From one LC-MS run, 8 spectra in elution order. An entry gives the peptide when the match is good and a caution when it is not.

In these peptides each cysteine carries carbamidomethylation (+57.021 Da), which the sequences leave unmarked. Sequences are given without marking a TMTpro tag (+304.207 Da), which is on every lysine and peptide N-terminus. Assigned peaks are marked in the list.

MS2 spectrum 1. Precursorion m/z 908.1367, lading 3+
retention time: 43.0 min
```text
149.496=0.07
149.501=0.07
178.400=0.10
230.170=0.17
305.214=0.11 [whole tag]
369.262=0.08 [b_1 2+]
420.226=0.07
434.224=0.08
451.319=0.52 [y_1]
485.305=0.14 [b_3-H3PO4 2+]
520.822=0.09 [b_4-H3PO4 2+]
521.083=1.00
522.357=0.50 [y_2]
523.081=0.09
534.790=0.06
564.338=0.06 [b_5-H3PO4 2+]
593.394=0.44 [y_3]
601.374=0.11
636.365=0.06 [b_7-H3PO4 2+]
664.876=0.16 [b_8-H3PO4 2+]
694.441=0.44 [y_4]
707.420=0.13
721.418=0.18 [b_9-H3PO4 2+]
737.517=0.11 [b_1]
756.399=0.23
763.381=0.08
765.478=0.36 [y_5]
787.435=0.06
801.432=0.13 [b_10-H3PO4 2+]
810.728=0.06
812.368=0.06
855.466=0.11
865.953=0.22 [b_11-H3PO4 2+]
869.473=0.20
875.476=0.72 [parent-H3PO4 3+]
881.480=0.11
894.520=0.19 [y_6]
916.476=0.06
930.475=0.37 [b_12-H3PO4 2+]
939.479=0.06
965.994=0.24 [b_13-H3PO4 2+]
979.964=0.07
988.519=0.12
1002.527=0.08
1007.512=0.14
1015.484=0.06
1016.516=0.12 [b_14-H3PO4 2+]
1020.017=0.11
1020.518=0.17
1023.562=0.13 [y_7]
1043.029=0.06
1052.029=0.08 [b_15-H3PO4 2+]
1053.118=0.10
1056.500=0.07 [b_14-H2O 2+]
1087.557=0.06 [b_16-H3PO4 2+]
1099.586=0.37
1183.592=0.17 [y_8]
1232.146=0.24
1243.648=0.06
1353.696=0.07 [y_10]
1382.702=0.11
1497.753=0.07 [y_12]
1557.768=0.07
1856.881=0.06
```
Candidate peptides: {"KYS(+79.97)ASSGGLCEEATAAK": "very high, 99%"}
Protein: Mediator of RNA polymerase II transcription subunit 13 (MED13, Q9UHV7)

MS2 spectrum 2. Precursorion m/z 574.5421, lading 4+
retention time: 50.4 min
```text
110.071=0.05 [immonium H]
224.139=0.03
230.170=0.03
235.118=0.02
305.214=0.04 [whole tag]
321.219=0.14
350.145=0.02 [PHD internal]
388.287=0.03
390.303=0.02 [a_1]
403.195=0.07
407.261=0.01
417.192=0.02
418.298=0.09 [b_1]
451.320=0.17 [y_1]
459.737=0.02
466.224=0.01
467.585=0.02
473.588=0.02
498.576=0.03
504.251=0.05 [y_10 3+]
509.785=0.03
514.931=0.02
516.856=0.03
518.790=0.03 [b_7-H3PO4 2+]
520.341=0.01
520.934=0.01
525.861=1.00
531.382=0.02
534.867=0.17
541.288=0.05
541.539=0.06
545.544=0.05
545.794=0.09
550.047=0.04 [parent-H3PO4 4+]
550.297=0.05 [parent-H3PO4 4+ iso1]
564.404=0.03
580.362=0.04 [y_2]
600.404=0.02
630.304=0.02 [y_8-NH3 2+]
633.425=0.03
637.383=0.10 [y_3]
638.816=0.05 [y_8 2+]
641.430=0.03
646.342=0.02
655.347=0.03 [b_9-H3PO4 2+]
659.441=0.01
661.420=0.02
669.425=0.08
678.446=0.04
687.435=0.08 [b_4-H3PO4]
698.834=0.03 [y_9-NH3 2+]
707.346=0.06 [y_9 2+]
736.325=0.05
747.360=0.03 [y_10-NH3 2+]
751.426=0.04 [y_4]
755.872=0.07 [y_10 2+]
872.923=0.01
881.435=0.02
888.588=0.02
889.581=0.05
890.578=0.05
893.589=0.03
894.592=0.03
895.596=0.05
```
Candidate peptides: {"IS(+79.97)SIPHDLCHNGEK": "low, 50%", "ISS(+79.97)IPHDLCHNGEK": "low, 50%"}
Same sequence; the site is what is uncertain.
Protein: Stromal interaction molecule 2 (STIM2, Q9P246)

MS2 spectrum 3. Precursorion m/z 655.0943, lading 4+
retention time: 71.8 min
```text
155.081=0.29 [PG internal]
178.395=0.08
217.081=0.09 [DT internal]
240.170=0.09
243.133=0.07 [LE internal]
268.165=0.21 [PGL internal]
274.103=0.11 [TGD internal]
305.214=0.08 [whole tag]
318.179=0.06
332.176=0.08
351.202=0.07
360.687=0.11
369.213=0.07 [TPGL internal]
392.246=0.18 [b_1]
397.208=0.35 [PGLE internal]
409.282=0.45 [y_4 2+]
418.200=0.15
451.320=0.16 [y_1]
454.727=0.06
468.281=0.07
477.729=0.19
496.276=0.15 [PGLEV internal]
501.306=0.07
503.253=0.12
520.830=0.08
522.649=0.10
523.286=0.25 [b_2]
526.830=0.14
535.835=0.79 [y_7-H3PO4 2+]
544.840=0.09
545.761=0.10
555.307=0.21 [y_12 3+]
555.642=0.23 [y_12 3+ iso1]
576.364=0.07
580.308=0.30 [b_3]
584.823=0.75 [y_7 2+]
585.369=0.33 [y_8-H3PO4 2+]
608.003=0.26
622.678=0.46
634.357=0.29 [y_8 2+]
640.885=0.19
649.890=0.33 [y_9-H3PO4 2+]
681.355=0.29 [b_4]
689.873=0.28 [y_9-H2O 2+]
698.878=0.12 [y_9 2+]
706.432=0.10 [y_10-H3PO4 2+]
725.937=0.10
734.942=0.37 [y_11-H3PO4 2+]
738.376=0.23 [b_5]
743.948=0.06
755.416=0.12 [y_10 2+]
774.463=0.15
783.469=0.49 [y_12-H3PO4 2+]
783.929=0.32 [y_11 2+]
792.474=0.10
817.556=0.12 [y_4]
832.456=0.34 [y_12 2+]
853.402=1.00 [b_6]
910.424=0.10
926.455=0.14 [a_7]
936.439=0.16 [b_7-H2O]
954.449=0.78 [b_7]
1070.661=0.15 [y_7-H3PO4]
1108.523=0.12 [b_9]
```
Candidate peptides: {"SMGTGDTPGLEVPSS(+79.97)PLRK": "high, 85%", "SMGTGDTPGLEVPS(+79.97)SPLRK": "very low, 15%"}
Same sequence; the site is what is uncertain.
Protein: Zinc finger C3HC-type protein 1 (ZC3HC1, Q86WB0)

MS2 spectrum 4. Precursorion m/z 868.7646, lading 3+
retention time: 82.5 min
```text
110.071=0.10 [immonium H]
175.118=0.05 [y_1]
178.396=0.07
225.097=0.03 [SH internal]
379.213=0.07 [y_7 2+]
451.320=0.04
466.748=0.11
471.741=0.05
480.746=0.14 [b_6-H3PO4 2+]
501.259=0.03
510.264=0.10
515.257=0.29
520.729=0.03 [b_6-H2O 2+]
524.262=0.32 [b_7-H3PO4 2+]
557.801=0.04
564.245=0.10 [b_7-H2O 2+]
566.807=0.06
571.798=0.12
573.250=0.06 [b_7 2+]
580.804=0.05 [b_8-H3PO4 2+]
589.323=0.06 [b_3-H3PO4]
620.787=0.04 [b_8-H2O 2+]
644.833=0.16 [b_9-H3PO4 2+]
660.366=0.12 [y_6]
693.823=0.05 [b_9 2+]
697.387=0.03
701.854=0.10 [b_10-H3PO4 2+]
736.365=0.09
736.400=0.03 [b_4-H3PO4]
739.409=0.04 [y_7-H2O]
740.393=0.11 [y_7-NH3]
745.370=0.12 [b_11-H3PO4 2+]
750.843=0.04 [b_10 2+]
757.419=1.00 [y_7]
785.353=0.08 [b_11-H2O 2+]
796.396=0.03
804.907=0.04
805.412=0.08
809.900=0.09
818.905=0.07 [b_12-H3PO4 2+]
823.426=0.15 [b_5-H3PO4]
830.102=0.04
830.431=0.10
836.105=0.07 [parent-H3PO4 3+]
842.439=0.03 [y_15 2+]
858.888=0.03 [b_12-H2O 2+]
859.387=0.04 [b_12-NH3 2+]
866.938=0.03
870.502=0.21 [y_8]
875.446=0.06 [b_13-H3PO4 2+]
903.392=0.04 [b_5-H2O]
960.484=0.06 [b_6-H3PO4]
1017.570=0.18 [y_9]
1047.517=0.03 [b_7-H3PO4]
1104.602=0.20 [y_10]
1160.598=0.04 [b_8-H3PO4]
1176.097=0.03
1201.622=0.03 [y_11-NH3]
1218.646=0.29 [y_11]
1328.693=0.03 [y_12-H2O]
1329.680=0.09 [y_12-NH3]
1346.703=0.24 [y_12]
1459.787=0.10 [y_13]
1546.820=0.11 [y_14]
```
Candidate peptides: {"S(+79.97)QSFSHSIQNSFLPPSSITR": "high, 85%", "SQS(+79.97)FSHSIQNSFLPPSSITR": "very low, 15%"}
Same sequence; the site is what is uncertain.
Protein: Serine-rich coiled-coil domain-containing protein 2 (CCSER2, Q9H7U1)

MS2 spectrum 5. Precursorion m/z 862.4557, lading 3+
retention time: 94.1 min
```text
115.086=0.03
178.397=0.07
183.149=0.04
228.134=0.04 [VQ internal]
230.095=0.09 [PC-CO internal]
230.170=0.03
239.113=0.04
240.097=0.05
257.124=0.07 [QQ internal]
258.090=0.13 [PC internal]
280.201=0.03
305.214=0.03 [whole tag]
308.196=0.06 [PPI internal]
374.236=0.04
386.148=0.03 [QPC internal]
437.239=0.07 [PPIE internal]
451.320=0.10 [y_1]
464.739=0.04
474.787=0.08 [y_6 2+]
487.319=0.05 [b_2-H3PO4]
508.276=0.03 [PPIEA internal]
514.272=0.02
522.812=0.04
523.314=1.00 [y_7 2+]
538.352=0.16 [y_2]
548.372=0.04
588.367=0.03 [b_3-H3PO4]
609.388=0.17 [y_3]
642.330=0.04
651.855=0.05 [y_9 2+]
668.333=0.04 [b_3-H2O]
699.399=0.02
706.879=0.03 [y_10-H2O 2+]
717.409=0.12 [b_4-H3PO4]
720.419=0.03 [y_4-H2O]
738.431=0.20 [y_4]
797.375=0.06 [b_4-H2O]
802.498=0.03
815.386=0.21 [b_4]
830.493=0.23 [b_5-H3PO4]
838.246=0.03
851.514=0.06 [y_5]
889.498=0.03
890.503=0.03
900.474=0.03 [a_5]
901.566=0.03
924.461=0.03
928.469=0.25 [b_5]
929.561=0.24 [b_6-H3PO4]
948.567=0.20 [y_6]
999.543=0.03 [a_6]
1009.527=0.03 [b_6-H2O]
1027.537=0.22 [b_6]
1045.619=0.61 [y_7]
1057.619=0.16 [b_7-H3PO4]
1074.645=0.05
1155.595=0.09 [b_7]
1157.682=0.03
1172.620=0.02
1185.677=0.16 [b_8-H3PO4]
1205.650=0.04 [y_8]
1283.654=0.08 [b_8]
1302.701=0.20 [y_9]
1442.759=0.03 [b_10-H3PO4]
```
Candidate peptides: {"S(+79.97)LTELVQQPCPPIEASK": "very high, 99%"}
Protein: Homeobox protein cut-like 1 (CUX1, P39880)

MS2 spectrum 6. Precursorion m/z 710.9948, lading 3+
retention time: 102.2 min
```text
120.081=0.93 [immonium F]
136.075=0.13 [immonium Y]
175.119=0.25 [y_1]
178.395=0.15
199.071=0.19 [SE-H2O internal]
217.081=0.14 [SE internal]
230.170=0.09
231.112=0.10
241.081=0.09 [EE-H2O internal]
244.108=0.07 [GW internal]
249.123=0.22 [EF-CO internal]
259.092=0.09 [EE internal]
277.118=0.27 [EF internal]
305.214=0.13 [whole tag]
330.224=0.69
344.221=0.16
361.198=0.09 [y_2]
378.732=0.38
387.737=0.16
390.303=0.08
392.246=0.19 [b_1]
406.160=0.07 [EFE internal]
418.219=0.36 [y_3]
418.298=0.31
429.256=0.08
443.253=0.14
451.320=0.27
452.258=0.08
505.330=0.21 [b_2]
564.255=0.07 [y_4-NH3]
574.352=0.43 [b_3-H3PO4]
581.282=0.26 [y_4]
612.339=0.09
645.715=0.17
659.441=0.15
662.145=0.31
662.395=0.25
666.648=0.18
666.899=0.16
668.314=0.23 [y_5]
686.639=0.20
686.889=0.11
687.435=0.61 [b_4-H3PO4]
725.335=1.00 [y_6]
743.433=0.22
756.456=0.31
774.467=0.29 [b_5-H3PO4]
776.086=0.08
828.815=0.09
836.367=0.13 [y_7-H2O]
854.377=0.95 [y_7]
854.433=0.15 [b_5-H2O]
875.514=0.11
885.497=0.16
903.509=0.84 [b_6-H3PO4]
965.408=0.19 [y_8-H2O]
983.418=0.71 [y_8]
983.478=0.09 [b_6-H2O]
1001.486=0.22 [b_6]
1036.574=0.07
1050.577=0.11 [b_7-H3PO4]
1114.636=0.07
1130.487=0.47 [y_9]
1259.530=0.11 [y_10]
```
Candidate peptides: {"SLS(+79.97)LSEFEEGSYGWR": "very high, 99%"}
Protein: Solute carrier organic anion transporter family member 4C1 (SLCO4C1, Q6ZQN7)

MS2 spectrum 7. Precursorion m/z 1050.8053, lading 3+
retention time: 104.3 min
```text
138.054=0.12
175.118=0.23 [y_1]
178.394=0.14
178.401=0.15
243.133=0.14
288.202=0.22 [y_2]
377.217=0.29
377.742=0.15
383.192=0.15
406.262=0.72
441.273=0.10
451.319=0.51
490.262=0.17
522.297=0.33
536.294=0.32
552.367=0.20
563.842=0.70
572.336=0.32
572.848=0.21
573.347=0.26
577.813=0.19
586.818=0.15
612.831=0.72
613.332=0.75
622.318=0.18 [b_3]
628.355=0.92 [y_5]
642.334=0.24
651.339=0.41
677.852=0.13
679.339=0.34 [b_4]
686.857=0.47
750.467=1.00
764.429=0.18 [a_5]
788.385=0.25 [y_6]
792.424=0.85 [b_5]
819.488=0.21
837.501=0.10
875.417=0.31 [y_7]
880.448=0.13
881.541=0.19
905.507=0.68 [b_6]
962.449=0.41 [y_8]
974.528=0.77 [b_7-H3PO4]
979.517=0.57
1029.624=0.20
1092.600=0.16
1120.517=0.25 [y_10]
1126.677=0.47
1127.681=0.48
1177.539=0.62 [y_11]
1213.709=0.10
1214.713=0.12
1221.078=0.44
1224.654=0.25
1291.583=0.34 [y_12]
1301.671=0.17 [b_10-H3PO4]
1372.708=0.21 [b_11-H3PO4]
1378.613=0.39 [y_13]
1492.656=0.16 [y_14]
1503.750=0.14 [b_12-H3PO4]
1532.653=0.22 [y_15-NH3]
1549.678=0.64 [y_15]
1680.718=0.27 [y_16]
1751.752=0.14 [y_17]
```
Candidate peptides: {"GMEGLIS(+79.97)PTEAMGNSNGASSSCPGWLR": "very high, 99%"}
Protein: Serine/threonine-protein kinase Nek9 (NEK9, Q8TD19)

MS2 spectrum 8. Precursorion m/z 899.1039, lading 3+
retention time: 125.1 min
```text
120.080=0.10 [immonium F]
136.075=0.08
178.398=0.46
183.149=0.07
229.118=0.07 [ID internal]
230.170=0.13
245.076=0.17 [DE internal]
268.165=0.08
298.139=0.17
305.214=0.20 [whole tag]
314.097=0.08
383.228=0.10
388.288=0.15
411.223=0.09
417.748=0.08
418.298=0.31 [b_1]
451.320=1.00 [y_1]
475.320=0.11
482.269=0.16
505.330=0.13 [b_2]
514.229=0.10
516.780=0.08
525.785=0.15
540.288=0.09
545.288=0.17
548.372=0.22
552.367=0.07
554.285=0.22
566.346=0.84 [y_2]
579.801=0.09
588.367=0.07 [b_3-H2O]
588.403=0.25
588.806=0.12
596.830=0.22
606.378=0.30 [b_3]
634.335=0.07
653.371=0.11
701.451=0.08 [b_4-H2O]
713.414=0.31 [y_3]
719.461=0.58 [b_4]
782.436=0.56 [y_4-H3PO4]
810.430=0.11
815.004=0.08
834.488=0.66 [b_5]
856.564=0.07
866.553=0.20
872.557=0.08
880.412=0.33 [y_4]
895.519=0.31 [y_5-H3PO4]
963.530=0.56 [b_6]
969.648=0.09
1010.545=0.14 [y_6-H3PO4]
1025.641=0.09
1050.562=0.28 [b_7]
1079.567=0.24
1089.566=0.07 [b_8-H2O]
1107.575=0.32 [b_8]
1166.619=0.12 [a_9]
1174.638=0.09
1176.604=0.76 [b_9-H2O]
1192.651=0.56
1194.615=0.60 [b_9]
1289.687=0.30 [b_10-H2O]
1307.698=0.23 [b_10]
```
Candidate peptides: {"LSTIDESGSILS(+79.97)DIS(+79.97)FDK": "very high, 99%"}
Protein: Rac GTPase-activating protein 1 (RACGAP1, Q9H0H5)

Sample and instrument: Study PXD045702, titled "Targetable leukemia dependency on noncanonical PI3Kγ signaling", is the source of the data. The sample derives from Homo sapiens. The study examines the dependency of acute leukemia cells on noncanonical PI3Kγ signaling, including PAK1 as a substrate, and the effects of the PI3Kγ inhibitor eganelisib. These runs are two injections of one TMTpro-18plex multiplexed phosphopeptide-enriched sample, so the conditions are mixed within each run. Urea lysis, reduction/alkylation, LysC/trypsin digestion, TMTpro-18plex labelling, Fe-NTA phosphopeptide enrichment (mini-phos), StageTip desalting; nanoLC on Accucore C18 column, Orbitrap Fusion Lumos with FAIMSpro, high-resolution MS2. Sample details: extract: phosphopeptide enrichment (Fe-NTA). Proteins were cut into peptides with trypsin. Fragmentation: HCD; instrument: Orbitrap Fusion Lumos.